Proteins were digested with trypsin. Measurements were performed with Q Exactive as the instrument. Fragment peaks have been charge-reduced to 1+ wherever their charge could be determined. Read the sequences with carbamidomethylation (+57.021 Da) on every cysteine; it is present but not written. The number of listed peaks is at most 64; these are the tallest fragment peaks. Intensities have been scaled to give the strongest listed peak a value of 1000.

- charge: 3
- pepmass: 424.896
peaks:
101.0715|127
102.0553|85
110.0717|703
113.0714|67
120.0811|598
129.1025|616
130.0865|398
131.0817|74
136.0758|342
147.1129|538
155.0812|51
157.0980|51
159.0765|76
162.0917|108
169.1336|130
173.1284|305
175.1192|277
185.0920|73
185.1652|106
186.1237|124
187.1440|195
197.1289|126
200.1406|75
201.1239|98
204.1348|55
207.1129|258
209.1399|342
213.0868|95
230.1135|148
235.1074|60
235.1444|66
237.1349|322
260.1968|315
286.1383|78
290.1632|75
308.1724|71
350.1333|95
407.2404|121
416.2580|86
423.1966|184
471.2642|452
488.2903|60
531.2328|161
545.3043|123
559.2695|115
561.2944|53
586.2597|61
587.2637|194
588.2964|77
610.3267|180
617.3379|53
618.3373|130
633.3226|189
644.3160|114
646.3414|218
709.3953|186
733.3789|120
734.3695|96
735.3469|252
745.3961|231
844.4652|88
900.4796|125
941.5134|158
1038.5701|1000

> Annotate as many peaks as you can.
immonium Q = 101.07, immonium E = 102.06, immonium F = 120.08, y1 = 175.12, a2 = 207.11, b2 = 235.11, y8^2 = 471.26, y4 = 488.29, y5 = 617.34, y6 = 745.40, y7 = 844.47, y8 = 941.51, y9 = 1038.57

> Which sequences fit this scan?
1. FSPPVQEQGKR, 99%

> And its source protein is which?
Uncharacterized protein (Tb09.211.1390, Q38E16), residues 239 to 249.

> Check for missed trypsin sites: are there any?
1 missed, following K10.

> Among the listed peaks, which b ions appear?
b2.

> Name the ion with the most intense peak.
m/z 1038.5701, ion y9, the last 9 residues (PPVQEQGKR), charge 1+.